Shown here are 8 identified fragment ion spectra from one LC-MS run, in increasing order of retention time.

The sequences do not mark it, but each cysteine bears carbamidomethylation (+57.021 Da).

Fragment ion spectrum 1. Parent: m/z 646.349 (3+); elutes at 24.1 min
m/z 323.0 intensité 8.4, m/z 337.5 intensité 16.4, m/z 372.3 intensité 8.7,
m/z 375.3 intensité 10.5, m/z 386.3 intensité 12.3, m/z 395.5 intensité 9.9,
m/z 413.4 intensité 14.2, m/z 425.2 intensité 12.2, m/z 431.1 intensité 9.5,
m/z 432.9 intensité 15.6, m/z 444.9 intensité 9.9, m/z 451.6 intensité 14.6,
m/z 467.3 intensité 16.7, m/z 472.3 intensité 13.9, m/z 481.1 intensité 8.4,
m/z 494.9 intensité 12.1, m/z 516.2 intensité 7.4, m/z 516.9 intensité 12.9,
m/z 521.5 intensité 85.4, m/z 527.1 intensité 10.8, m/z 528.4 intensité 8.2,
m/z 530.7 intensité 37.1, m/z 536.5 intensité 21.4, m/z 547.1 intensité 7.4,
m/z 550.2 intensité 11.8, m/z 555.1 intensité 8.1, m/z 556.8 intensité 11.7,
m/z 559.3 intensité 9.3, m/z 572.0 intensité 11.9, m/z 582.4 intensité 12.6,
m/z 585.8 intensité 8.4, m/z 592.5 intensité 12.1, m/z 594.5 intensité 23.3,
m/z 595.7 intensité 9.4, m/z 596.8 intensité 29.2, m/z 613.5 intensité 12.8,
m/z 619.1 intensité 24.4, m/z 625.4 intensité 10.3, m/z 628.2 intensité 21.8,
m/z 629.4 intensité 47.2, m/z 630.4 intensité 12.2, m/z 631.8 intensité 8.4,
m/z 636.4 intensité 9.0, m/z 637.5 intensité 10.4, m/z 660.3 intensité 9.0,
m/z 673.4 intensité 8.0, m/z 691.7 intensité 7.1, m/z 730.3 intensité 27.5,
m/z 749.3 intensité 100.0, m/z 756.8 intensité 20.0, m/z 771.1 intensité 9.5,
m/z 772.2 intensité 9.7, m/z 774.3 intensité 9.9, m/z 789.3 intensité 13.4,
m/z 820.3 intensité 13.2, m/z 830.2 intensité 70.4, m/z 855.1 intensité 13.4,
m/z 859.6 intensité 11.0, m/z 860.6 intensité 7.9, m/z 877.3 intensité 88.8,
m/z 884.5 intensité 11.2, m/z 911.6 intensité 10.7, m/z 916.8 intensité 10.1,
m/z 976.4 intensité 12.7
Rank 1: REFKVEATVGAPQVSYR, probability 99%
PTMs: none | Theoretical neutral mass: 1936.0167 Da | Bonds covered: 7 of 16 | Order not fixed by the main ion series: R1-V5, A7-T8, P12-V14, S15-R17
Assigned peaks: y6++ 375.3 | y3 425.2 | b8++ 481.1 | b9++ 530.7 | b10++ 559.3 | b5 660.3 | y6 749.3 | b14++ 756.8 | b6 789.3 | y7 820.3 | y8 877.3 | y9 976.4

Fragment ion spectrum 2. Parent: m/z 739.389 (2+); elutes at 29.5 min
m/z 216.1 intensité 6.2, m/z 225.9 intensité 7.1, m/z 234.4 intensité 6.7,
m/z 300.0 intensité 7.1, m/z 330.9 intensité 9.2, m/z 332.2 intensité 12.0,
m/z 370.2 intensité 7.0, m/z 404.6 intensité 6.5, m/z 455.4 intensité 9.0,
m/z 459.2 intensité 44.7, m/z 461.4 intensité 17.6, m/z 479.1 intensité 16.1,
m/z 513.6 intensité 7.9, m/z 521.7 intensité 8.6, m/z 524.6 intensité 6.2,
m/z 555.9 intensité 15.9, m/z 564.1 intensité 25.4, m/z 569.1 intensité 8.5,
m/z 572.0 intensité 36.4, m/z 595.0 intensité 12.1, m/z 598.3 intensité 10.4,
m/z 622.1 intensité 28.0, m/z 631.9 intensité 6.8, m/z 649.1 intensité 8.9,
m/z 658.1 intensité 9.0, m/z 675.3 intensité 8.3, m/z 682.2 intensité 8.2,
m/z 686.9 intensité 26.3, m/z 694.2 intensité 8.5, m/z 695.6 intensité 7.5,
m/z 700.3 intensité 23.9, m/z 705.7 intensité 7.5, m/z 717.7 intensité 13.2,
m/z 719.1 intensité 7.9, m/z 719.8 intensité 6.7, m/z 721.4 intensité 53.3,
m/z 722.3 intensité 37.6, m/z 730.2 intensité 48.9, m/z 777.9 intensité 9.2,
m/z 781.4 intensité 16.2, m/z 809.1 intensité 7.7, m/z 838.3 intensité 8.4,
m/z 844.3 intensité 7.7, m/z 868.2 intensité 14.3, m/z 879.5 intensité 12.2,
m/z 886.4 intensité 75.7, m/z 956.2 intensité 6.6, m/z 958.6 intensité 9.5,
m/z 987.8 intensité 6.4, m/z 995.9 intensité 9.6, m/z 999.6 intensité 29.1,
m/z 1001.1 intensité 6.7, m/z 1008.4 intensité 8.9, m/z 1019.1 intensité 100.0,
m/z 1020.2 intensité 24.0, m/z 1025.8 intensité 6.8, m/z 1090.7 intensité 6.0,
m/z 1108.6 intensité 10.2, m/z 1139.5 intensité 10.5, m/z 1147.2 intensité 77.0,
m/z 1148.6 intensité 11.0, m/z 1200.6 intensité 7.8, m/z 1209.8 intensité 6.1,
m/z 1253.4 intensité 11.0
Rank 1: YADEIWKIKPQS, probability 99%
PTMs: none | Theoretical neutral mass: 1476.7613 Da | Bonds covered: 8 of 11 | Order not fixed by the main ion series: Y1-A2, D3-E4, P10-Q11
Assigned peaks: y2-H2O 216.1 | y3 330.9 | y4 459.2 | b4 479.1 | a5 564.1 | y5 572.0 | y10++ 622.1 | y6-H2O 682.2 | b11++ 686.9 | y6 700.3 | p-H2O++ 730.2 | y7 886.4 | y8 999.6 | b8 1019.1 | b8 M+1 1020.2 | b9 1147.2

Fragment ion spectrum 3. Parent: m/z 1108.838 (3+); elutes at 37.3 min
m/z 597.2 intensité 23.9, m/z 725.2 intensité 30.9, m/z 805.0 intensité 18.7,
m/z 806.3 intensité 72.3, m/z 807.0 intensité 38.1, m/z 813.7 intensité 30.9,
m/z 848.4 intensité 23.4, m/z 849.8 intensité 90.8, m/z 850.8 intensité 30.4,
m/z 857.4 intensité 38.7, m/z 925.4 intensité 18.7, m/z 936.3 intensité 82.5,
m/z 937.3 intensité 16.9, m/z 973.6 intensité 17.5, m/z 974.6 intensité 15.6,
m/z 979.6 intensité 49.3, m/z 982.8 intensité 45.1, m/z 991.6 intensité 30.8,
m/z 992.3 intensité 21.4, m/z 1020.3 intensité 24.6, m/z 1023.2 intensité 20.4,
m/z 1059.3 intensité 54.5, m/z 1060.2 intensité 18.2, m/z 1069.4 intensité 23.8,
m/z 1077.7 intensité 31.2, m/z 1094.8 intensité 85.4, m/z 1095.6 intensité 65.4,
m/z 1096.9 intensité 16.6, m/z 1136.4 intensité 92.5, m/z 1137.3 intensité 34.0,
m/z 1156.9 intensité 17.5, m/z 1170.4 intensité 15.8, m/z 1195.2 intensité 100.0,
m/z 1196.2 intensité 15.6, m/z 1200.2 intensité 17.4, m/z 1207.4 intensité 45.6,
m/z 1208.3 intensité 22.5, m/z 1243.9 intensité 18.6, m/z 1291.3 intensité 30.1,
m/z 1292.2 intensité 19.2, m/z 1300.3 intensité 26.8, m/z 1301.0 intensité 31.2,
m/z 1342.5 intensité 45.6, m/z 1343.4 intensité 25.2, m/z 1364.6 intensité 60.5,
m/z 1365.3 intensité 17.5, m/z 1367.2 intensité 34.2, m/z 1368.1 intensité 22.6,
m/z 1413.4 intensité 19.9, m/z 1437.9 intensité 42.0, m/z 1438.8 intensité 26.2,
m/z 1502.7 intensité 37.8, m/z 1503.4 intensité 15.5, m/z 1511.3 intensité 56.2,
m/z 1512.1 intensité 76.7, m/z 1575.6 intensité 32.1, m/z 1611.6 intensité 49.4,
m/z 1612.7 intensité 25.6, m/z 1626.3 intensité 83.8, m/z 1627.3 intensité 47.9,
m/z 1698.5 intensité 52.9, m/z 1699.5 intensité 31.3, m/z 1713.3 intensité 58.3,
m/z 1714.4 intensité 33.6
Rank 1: HYYGSNDVSIACCVSPTAGDTGSSIQFFGAR, probability 99%
PTMs: only the fixed ones | Theoretical neutral mass: 3323.4612 Da | Bonds covered: 20 of 30 | Order not fixed by the main ion series: H1-V8, C13-V14, P16-T17, G29-A30
Assigned peaks: y5 597.2 | y6 725.2 | y16++ 806.3 | b14++ 813.7 | b15-H2O++ 848.4 | y17++ 849.8 | b15++ 857.4 | y8 925.4 | b8 936.3 | b8 M+1 937.3 | y19++ 979.6 | b18++ 991.6 | b19++ 1020.3 | b9 1023.2 | y20++ 1059.3 | y10 1069.4 | b20++ 1077.7 | y21++ 1094.8 | b10 1136.4 | b10 M+1 1137.3 | b22++ 1156.9 | y11 1170.4 | y23++ 1195.2 | b23++ 1200.2 | b11 1207.4 | b11 M+1 1208.3 | b24++ 1243.9 | b25++ 1301.0 | y13 1342.5 | y13 M+1 1343.4 | b26++ 1364.6 | b12 1367.2 | b12 M+1 1368.1 | y14 1413.4 | b27++ 1437.9 | b28++ 1511.3 | b30++ 1575.6 | y16 1611.6 | y16 M+1 1612.7 | b14 1626.3 | b14 M+1 1627.3 | y17 1698.5 | y17 M+1 1699.5

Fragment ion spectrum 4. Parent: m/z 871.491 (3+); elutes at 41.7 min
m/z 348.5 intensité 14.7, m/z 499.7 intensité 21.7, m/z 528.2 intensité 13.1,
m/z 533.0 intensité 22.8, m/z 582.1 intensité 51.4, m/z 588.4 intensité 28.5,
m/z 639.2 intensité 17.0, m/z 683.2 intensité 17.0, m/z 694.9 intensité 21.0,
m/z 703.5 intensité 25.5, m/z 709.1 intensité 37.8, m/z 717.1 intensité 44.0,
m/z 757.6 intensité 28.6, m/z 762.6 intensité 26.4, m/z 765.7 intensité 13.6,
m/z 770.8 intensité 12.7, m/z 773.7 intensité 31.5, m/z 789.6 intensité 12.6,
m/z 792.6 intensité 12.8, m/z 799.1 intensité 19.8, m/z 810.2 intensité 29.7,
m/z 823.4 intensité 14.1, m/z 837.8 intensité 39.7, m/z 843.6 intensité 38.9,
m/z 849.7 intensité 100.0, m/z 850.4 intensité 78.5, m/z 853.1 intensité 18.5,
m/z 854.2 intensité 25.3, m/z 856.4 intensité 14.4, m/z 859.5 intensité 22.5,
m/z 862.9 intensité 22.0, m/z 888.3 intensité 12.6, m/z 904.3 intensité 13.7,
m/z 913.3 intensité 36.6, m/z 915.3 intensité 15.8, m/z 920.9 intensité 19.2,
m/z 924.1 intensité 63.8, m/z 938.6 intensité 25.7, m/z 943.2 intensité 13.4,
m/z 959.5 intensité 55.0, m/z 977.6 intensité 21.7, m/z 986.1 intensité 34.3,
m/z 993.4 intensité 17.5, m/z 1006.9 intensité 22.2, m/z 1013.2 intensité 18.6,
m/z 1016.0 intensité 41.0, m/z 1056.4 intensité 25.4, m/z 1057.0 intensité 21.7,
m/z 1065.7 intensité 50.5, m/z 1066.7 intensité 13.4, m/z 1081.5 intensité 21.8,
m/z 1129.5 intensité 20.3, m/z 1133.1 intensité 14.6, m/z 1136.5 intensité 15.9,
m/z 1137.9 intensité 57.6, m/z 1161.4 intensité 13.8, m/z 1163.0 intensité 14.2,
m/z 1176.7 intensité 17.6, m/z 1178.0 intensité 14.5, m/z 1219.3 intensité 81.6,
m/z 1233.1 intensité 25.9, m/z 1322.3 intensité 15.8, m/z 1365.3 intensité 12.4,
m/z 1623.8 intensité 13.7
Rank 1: AIQGIVIAPTRELAIQTQEELYR, probability 99%
PTMs: none | Theoretical neutral mass: 2611.4334 Da | Bonds covered: 11 of 22 | Order not fixed by the main ion series: A1-I2, Q3-I5, P9-A14, T17-Q18, Y22-R23
Assigned peaks: b6 582.1 | y5 709.1 | b14++ 717.1 | b15++ 773.7 | y21+++ 810.2 | b16++ 837.8 | y15++ 924.1 | y7 938.6 | y16++ 959.5 | y17++ 1016.0 | y18++ 1065.7 | b20++ 1081.5 | b21++ 1137.9

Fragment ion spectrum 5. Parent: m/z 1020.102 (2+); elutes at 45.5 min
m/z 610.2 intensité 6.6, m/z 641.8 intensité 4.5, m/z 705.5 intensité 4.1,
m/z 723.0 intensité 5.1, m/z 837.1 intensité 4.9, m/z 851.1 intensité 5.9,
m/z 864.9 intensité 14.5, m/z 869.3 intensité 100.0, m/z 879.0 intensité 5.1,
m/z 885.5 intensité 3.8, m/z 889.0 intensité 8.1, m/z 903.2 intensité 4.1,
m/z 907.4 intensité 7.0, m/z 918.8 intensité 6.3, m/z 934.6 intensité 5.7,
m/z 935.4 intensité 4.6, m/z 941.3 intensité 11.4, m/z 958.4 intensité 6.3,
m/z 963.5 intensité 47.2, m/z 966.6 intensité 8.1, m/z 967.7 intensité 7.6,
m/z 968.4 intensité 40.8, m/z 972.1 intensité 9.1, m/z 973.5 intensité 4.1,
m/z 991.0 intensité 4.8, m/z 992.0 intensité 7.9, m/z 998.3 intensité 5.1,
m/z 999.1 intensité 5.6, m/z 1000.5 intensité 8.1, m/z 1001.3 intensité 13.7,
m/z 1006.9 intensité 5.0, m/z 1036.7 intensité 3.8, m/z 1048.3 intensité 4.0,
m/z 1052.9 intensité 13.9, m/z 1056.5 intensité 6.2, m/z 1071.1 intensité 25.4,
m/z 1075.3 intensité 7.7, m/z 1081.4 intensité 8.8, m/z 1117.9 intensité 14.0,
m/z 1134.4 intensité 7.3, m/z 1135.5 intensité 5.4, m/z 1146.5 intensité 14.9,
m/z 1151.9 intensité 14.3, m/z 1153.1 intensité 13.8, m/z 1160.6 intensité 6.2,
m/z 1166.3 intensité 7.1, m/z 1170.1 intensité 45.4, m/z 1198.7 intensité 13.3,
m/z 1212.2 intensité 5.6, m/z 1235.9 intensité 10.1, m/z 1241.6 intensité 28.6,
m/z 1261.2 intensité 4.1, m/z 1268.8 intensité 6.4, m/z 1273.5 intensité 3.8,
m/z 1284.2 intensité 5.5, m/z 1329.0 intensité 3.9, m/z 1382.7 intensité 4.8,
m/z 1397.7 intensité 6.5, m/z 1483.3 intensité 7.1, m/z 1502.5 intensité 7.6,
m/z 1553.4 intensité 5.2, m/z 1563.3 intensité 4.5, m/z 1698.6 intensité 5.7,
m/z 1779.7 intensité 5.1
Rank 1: TLNNLTSDVIVPGQTLLLK, probability 90%
PTMs: none | Theoretical neutral mass: 2038.1674 Da | Bonds covered: 5 of 18 | Order not fixed by the main ion series: T1-T6, S7-V9, P12-L17, L18-K19
Assigned peaks: y8 869.3 | b9-NH3 941.3 | b9 958.4 | y9 968.4 | b10 1071.1 | y10 1081.4 | y13 1382.7 | b17 1779.7

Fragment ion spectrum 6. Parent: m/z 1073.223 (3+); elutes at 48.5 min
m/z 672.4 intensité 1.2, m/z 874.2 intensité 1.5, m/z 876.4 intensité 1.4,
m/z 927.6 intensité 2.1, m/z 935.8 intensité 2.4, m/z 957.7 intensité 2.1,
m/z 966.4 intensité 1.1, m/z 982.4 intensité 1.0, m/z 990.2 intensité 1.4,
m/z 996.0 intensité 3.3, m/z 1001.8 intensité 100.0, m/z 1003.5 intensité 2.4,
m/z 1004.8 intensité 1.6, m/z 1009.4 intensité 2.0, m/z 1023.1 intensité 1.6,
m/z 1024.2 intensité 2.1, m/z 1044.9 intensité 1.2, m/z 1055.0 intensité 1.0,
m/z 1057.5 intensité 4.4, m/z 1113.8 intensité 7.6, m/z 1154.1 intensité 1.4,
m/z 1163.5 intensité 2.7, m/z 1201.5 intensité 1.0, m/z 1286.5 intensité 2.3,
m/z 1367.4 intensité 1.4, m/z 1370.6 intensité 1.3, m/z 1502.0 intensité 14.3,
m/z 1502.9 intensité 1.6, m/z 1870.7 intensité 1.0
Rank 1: TLPDGYNMVLNEEANNVSQGEKQLLTIAR, probability 90%
PTMs: none | Theoretical neutral mass: 3216.6085 Da | Bonds covered: 5 of 28 | Order not fixed by the main ion series: T1-L2, P3-Y6, N7-M8, V9-L10, N11-E12, E13-R29
Assigned peaks: y17++ 935.8 | y27-H2O+++ 996.0 | y27+++ 1001.8 | y19++ 1057.5 | y21++ 1163.5 | y23++ 1286.5 | y27++ 1502.0

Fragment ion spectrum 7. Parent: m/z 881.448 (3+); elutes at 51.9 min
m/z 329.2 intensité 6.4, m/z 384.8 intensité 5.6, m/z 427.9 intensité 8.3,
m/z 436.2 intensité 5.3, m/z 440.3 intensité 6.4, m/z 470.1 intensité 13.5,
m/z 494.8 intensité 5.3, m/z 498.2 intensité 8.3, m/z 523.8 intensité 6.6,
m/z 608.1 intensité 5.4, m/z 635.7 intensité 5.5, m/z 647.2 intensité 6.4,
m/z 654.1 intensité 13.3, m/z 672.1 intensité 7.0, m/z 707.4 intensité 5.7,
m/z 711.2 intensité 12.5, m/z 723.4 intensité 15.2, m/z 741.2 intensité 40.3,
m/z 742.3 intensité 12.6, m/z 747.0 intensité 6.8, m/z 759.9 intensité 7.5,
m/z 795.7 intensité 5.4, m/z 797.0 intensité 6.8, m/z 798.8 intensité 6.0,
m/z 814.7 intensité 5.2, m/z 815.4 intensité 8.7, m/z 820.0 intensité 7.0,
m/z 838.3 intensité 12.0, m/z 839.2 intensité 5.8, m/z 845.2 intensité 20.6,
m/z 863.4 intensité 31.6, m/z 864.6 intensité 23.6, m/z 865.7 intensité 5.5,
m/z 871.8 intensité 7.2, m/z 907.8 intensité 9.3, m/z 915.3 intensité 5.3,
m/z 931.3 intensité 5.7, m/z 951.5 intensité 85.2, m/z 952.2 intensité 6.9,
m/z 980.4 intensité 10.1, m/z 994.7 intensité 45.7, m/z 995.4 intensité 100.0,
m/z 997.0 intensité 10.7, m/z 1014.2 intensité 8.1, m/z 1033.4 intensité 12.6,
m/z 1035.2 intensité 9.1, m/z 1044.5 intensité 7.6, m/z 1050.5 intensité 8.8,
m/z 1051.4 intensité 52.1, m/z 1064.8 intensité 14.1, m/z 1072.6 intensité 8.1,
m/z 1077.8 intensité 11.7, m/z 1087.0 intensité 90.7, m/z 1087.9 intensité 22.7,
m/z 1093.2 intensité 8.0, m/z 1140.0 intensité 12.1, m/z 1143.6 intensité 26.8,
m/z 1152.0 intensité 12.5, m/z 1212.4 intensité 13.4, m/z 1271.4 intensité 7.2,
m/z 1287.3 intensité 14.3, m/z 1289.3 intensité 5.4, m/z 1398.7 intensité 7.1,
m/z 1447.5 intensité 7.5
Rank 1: AGDLIAISGMEDIFVGETVTPVDHR, probability 90%
PTMs: none | Theoretical neutral mass: 2641.3058 Da | Bonds covered: 5 of 24 | Order not fixed by the main ion series: A1-L4, G9-R25
Assigned peaks: b5 470.1 | b7 654.1 | b8 741.2 | b8 M+1 742.3 | y17++ 951.5 | y18++ 995.4 | y19++ 1051.4 | y20-H2O++ 1077.8 | y20++ 1087.0 | y21++ 1143.6

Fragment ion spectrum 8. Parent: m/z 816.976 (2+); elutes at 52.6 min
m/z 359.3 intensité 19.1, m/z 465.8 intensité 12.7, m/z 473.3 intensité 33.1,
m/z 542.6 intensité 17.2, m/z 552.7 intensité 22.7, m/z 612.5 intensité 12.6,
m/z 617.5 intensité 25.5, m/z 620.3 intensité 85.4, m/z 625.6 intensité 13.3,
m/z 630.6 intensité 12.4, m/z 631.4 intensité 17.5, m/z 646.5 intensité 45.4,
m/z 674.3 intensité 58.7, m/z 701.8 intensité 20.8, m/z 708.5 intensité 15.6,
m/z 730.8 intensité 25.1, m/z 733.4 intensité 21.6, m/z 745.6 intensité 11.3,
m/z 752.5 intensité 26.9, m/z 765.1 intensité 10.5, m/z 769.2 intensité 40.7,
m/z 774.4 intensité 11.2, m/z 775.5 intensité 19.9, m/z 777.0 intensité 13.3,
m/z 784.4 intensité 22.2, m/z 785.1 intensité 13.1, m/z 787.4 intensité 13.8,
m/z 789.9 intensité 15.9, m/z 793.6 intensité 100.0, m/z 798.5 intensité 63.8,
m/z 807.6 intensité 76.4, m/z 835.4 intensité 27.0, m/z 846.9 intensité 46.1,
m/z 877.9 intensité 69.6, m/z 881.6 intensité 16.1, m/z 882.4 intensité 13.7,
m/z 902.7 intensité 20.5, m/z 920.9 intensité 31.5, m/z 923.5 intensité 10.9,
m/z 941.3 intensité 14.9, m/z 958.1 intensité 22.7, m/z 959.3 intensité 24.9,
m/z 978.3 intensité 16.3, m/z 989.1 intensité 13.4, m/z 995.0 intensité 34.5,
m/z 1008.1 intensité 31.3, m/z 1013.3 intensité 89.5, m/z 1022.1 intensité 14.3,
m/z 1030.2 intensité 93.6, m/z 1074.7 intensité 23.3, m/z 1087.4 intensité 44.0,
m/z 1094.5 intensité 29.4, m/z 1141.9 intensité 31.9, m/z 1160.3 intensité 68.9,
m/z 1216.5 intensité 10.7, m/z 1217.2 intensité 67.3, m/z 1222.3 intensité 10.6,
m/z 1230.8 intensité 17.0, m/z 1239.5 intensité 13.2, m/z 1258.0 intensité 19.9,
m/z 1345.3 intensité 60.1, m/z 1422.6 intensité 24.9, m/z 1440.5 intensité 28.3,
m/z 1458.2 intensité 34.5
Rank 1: TTITEQLLLFGGAIR, probability 99%
PTMs: none | Theoretical neutral mass: 1631.9247 Da | Bonds covered: 9 of 14 | Order not fixed by the main ion series: T1-T4, G12-A13, I14-R15
Assigned peaks: y5 473.3 | y6 620.3 | b6 674.3 | y7 733.4 | b7-H2O 769.2 | b7 787.4 | p-H2O++ 807.6 | y9 959.3 | b9 1013.3 | y10 1087.4 | b10 1160.3 | y11 1216.5 | b11 1217.2 | b13 1345.3 | b14-H2O 1440.5

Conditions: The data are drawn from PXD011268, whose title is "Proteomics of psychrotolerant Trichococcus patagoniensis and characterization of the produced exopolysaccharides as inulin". Derived from Trichococcus patagoniensis. The sample: strain: DSM 18806T; material: cells; treatment: growth at 0 °C; extract: French press lysate, in-gel tryptic digest; fraction: gel slice b. Digestion enzyme: trypsin. Precursors were fragmented using CID; instrument: LTQ Orbitrap. Fragment m/z values are accurate only to about 0.5.